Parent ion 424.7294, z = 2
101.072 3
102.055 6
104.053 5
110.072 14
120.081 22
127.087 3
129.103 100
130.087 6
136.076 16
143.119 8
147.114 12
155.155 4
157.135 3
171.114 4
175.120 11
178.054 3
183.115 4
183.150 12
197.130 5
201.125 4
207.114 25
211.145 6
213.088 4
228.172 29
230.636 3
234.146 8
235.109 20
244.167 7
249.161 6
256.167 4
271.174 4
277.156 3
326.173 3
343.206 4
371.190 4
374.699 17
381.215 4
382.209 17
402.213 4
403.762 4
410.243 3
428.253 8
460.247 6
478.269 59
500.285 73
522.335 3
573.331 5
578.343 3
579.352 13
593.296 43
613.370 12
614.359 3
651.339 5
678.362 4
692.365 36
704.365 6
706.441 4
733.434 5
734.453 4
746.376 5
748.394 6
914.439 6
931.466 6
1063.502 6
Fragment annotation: 147.114 y1, 234.146 y2, 381.215 y3, 478.269 y4, 593.296 y5, 692.365 y6, 256.167 b2, 130.087 y1-NH3, 129.103 a1, 228.172 a2, 207.114 int(FS-CO), 213.088 int(DP), 235.109 int(FS), 120.081 immonium F
Peptide call: [+57.0215]-VVDPFSK [0.85] / other [0.15]
Calculated mass: 847.4440 Da
Precursor error: +0.3 ppm
Intensity explained: 50%
Cleavages seen: 6 of 6
Organism: Homo sapiens
Residues whose order the peaks leave open: none

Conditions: Sampled organism(s): Homo sapiens. Protease used: trypsin. Spectra were acquired on Orbitrap Exploris 480. The peak lists were processed by MaxQuant, which moves fragments of known charge to their 1+ m/z.